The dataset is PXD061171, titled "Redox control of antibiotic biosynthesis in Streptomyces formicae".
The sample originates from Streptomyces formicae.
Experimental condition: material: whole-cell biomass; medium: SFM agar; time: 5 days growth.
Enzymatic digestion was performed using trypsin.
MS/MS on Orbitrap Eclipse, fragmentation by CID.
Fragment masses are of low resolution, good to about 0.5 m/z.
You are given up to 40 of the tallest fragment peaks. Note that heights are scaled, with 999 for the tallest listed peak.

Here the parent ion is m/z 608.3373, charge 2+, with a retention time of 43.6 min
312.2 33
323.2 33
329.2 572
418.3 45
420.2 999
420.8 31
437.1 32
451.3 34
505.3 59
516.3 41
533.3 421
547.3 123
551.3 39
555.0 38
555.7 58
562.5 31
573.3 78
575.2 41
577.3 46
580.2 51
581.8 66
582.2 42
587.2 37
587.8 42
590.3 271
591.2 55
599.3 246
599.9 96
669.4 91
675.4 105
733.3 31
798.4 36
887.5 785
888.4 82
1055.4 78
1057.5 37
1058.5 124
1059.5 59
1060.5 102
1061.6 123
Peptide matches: {"[TMTpro]-LEQPDGPR": "fairly confident"}
Precursor error: +1.7 ppm
Intensity explained: 40%
Bond coverage: 4 of 7
Residues the ladder does not order: P4-D5, G6-R8
Assigned peaks:
y3-NH3: 312.2
y3: 329.2
b1: 418.3
b2: 547.3
precursor-H2O++: 599.3
y6: 669.4
b3: 675.4
y7: 798.4
b5: 887.5
b5 isotope: 888.4